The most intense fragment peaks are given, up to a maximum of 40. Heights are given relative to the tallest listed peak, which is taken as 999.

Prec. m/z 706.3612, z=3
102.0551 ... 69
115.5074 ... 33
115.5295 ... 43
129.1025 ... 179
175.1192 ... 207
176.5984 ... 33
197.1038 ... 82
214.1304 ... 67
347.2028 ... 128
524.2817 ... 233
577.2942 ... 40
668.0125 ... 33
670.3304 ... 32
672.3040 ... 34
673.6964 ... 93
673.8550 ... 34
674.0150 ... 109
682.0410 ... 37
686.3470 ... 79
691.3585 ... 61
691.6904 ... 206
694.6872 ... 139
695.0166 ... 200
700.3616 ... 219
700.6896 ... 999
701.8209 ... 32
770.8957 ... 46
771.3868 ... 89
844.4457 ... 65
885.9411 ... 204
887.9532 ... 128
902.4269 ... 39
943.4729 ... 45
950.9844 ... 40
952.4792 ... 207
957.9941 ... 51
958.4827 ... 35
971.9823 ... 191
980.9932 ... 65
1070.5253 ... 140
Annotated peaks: {"y1 +R": 175.1192, "y3 +TA": 347.2028, "y5 +TE": 577.2942, "y9++": 524.2817, "y12++ +VAE": 673.8550, "y16++": 844.4457, "y17++ +S": 887.9532, "y18++ +E": 952.4792, "b2 +GR": 214.1304, "b7": 672.3040, "b11": 1070.5253, "b15++": 770.8957, "b17++ +TE": 885.9411, "b19++ +TA": 971.9823, "y8-NH3": 902.4269, "y18-H2O++": 943.4729, "b2-NH3": 197.1038, "precursor-H2O+++": 700.3616, "precursor-NH3+++": 700.6896, "immonium E": 102.0551}
Candidate peptides:
  GRESGGQVVAEKGRETETAR	fairly high
Modifications: none | Calculated mass: 2116.0621 Da | Explained intensity: 67% | Cleavages seen: 9 of 19 | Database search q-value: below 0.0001

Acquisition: The digest was prepared with trypsin. Fragmentation: HCD; instrument: Orbitrap Exploris 480.